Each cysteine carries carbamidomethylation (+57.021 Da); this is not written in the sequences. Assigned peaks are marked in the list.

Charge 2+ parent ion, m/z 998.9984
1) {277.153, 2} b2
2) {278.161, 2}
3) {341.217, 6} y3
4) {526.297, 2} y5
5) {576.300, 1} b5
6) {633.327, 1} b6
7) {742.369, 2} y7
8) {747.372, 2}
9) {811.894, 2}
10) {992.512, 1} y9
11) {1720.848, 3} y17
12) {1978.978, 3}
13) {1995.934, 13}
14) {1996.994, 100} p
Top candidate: YLVEAGGSDLHLSEGQPPK - high
Chemical formula: C88H137N23O30; Monoisotopic mass: 1995.9902 Da; Share of listed intensity explained: 85%; Cleavages seen: 7 of 18; Source protein: Twitching motility protein (Amuc_0166, B2ULW6); Measured neutral mass: 1995.982 Da; Order taken from the database: Y1-L2, V3-A5, G7-L10, H11-L12, S13-E14, G15-Q16, P17-K19

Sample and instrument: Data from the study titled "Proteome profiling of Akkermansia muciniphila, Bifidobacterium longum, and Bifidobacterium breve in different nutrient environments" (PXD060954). Derived from Akkermansia muciniphila ATCC BAA-835. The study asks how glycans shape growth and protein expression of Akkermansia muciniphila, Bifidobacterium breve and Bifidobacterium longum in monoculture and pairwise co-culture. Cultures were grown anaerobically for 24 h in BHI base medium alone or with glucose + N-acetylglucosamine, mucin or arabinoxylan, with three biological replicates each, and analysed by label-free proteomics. Proteolysis: trypsin. Spectra were acquired on timsTOF Pro.